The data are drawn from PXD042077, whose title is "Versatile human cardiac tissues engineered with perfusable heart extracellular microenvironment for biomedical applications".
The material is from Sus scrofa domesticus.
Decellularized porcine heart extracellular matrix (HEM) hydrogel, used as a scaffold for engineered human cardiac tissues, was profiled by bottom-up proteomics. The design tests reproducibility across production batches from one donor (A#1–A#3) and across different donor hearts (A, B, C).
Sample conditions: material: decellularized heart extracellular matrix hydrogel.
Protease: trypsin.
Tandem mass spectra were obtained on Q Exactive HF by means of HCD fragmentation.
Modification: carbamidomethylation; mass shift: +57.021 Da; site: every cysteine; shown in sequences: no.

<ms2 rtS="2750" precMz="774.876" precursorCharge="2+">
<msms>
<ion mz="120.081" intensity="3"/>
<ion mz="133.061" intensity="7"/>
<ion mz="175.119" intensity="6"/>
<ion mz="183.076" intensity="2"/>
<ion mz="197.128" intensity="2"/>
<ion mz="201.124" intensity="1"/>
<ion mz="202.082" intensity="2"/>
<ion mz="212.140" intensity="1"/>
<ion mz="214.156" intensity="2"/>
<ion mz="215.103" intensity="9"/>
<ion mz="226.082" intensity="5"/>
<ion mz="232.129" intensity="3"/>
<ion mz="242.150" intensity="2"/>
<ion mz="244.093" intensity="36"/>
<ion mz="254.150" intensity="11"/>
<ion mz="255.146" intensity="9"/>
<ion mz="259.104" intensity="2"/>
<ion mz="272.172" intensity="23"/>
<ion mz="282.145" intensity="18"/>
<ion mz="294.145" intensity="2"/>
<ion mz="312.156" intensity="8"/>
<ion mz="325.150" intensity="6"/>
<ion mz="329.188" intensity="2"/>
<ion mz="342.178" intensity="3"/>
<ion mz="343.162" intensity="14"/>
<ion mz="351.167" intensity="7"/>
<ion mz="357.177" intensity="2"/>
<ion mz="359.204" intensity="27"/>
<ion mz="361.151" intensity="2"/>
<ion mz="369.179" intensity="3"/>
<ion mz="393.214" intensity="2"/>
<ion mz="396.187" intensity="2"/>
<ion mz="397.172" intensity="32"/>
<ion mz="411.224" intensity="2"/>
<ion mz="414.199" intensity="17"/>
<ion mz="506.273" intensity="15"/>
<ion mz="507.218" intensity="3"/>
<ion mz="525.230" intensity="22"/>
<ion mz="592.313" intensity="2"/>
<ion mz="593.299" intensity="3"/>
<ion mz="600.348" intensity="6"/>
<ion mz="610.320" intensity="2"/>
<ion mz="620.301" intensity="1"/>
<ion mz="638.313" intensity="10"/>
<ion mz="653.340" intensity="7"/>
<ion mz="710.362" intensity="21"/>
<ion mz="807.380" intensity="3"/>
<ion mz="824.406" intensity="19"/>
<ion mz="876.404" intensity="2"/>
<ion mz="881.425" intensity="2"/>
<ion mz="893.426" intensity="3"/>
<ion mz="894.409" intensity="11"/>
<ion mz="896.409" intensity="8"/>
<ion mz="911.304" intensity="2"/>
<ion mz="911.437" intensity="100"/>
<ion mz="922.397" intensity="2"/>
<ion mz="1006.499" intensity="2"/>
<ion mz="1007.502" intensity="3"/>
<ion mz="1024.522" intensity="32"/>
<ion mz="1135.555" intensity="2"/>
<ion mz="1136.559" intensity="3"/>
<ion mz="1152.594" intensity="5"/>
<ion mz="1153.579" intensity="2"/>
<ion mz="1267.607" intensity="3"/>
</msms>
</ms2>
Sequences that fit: {"[Gln->pyro-Glu]-QAVDQISNGFFSPR": "99%"}
Calculated mass: 1547.7369 Da | Intensity explained: 86% | Measured neutral mass: 1547.737 Da | Residues the ladder does not order: Q1-A2
Peak identities: F immonium 120.081, y1 175.119, b2 183.076, internal IS 201.124, internal SN 202.082, internal QI-CO 214.156, internal VD 215.103, internal QI 242.150, internal DQ 244.093, a3 254.150, y2-NH3 255.146, internal SNG 259.104, y2 272.172, b3 282.145, y3-NH3 342.178, internal VDQ 343.162, internal DQI 357.177, y3 359.204, a4 369.179, b4 397.172, internal AVDQ 414.199, y4 506.273, b5-H2O 507.218, b5 525.230, a6 610.320, b6-H2O 620.301, b6 638.313, y5 653.340, y6 710.362, y7-NH3 807.380, y7 824.406, y8-H2O 893.426, y8-NH3 894.409, b9 896.409, y8 911.437, y9-NH3 1007.502, y9 1024.522, y10-NH3 1135.555, y10-NH3 13C 1136.559, y11 1267.607